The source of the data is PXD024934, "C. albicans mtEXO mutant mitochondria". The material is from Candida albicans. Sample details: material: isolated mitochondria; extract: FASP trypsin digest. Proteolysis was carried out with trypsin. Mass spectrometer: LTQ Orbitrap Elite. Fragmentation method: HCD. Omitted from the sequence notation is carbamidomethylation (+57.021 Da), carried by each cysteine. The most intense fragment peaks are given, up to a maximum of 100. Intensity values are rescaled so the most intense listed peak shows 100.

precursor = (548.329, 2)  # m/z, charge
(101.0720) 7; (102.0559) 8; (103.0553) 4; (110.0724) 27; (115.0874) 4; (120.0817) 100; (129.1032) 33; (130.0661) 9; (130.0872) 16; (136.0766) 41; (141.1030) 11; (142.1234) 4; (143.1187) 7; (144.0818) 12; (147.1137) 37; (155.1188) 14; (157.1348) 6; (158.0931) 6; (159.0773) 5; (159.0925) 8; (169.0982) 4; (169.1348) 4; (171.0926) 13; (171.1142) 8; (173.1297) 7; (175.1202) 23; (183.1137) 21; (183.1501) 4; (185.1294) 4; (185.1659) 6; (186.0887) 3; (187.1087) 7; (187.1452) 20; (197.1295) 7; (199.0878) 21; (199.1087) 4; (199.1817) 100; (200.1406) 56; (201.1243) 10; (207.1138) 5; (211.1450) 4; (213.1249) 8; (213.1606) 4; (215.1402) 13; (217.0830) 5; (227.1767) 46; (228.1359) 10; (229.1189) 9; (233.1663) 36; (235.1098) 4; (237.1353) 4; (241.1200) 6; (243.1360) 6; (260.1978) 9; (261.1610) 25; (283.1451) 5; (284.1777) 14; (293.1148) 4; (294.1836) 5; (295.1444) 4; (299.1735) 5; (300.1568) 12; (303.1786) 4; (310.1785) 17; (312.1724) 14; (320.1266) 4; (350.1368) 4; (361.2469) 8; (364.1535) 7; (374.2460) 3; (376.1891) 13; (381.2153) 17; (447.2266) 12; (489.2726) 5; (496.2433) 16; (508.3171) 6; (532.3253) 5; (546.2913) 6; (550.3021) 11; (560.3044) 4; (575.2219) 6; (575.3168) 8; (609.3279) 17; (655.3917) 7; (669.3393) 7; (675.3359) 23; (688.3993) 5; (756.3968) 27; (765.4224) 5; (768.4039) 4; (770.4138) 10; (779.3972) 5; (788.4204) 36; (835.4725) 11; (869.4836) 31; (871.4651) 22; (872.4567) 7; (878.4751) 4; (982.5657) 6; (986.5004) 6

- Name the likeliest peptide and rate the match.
  #1 LLLFLDAYK (99%)

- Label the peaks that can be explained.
  120.0817 = imm(F), 199.1817 = a_2, 227.1767 = b_2, 136.0766 = imm(Y), 147.1137 = y_1, 129.1032 = y_1-H2O, 869.4836 = y_7, 756.3968 = y_6, 310.1785 = y_2, 609.3279 = y_5, 381.2153 = y_3, 496.2433 = y_4, 130.0872 = y_1-NH3, 376.1891 = int. FLD, 447.2266 = int. FLDA, 300.1568 = int. LDA, 982.5657 = y_8, 489.2726 = int. LFLD, 350.1368 = int. DAY, 374.2460 = int. LLF

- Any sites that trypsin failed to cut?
  No site was missed.

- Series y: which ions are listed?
  y1, y2, y3, y4, y5, y6, y7 and y8.

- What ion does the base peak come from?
  m/z 120.0817 represents imm(F), namely the immonium ion of phenylalanine.